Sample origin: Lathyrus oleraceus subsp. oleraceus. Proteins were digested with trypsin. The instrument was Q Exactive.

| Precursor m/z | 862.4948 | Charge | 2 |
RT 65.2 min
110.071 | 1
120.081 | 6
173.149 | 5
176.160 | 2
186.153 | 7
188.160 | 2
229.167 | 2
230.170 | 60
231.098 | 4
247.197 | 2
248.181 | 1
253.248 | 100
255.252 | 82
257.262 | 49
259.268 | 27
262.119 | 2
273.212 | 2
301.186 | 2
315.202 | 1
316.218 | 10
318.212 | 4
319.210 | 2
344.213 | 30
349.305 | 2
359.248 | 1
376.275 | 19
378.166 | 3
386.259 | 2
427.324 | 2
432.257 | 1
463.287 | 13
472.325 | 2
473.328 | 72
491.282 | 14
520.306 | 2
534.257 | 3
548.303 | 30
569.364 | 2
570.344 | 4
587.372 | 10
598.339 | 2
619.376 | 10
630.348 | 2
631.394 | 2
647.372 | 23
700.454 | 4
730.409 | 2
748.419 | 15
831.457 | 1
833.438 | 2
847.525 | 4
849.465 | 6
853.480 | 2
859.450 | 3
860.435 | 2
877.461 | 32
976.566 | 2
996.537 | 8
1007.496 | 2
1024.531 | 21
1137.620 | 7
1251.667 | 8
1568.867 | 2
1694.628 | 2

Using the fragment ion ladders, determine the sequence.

The precursor, m/z 862.4948 with charge state 2+, has neutral mass 1722.975 Da.

In the y series, reading runs from the C-terminus and begins at water plus a proton (19.018):
y1 376.275: +357.257 = K(+229.16)
y2 473.328: +97.053 = P
y3 587.372: +114.044 = N
y4 700.454: +113.082 = L/I
y5 847.525: +147.071 = F
y6 976.566: +129.041 = E
Taking the last y ion from MH+ leaves 747.42 = unidentified residues

Here is the b series, read from the N-terminus and starting from a proton (1.007):
b1 344.213: +343.206 = N with the terminal +229.16
b2 491.282: +147.069 = F
b3 548.303: +57.021 = G
b4 647.372: +99.069 = V
b5 748.419: +101.047 = T
b6 877.461: +129.042 = E
b7 1024.531: +147.070 = F
b8 1137.620: +113.089 = L/I
b9 1251.667: +114.047 = N
The gap from the last b ion to the whole peptide (MH+, less water) is 454.30, which corresponds to maybe K(+229.16) + P; order not shown

The peptide [+229.1629]-NFGVTEFINPK[+229.1629] is the match, with a theoretical mass of 1722.971 Da. The mass differences alone cannot distinguish L from I.

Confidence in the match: 99%
Fragment assignments:
ion	m/z
y1	376.275
y2	473.328
y3	587.372
y4	700.454
y5	847.525
y6	976.566
b1	344.213
b2	491.282
b3	548.303
b4	647.372
b5	748.419
b6	877.461
b7	1024.531
b8	1137.620
b9	1251.667
y1-NH3	359.248
y3-H2O	569.364
y3-NH3	570.344
b4-NH3	630.348
b5-H2O	730.409
b6-H2O	859.450
b6-NH3	860.435
b7-NH3	1007.496
a1	316.218
a2	463.287
a3	520.306
a4	619.376
a6	849.465
a7	996.537
p-H2O++	853.480
int. TE	231.098
int. TEF	378.166
Imm-F	120.081
tag ion	230.170